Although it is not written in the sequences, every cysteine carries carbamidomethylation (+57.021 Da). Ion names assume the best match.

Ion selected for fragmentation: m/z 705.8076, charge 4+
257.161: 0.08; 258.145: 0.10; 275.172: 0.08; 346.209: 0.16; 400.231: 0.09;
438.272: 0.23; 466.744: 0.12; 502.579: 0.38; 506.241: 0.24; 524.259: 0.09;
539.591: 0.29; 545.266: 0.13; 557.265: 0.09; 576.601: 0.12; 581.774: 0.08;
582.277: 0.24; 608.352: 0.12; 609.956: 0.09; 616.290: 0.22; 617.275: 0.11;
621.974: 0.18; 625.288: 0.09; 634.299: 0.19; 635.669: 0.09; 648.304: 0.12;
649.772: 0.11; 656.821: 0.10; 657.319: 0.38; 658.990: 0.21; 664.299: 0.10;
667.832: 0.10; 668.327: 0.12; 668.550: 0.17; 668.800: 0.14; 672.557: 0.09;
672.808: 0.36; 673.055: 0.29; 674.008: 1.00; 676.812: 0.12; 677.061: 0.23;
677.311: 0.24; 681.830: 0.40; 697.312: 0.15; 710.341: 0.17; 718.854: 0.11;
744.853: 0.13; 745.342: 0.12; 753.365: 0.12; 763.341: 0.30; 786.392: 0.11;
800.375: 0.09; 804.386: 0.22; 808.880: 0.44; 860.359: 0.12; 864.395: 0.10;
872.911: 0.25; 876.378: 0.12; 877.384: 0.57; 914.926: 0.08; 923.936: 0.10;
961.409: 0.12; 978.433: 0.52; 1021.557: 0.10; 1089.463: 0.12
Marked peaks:
y(2) 275.172
y(3) 346.209
y(4) 506.241
y(5) 634.299
y(6) 763.341
y(7) 877.384
y(8) 978.433
b(3) 400.231
b(7) 804.386
b(8)^2 466.744
b(9)^2 524.259
b(10)^2 581.774
b(11)^2 625.288
b(12)^2 681.830
b(13)^2 710.341
y(2)-H2O 257.161
y(2)-NH3 258.145
y(5)-NH3 617.275
y(7)-NH3 860.359
y(8)-NH3 961.409
y(9)-NH3 1089.463
b(14)-H3PO4^2 744.853
b(15)-H3PO4^2 808.880
b(16)-H3PO4^2 872.911
b(14)-H3PO4^2 M+1 745.342
Best match: RKDTTSDKDDSLGS[+79.9663]QQTNEQCAQK
Match probability: 0.99
Calculated mass: 2819.2029 Da | Precursor error: -0.6 ppm | Explained intensity: 41% | Bonds covered: 15 of 23 | Observed mass: 2819.201 Da | Order taken from the database: R1-D3, T4-D7, S14-Q16, Q23-K24

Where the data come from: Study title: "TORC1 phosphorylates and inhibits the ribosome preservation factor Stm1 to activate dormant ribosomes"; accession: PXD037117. Species in the dataset: Saccharomyces cerevisiae and Homo sapiens. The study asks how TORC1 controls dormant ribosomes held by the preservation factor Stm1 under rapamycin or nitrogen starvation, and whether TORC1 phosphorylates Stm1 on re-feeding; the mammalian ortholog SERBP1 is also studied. The measurements were made on Orbitrap Fusion Lumos.